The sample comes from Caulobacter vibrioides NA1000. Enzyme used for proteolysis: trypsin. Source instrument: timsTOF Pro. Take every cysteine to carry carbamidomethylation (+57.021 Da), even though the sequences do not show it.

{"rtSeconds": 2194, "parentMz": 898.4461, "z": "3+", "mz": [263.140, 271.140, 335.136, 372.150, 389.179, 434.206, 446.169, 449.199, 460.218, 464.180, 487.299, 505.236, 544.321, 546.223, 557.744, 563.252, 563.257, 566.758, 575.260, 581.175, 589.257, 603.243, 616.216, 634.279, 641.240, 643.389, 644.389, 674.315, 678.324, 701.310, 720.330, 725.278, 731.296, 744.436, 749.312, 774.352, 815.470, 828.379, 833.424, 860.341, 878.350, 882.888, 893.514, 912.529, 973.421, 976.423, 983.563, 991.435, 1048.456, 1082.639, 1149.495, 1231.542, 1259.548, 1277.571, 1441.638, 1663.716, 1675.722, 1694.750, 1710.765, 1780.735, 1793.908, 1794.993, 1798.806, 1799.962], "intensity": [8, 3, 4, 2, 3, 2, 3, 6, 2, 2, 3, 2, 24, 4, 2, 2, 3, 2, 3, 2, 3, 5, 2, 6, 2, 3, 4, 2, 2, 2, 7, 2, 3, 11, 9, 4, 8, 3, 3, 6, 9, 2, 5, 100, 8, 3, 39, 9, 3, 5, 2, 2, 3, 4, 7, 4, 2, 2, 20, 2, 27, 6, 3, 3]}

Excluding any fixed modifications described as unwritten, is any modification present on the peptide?
Negative.

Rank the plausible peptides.
YVADNADEIGTQYGNVAPATVGAIQR
Assignment confidence: 0.99

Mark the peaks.
b2 263.140 | internal GNV 271.140 | internal YGN 335.136 | internal ADNA 372.150 | internal YGNV 434.206 | b4 449.199 | y4 487.299 | y5 544.321 | b5-17 546.223 | b5 563.252 | b6 634.279 | y6 643.389 | b7-18 731.296 | y7 744.436 | b7 749.312 | y8 815.470 | b8-18 860.341 | b8 878.350 | y9 912.529 | b9-18 973.421 | y10 983.563 | b9 991.435 | b10 1048.456 | y11 1082.639 | b11 1149.495 | b12-18 1259.548 | b12 1277.571 | b16 1710.765

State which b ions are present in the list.
b2, b4, b5, b6, b7, b8, b9, b10, b11, b12 and b16.

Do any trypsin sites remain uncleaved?
No missed cleavages.

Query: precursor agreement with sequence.
The deviation from the calculated m/z of 898.4437 is +2.7 ppm.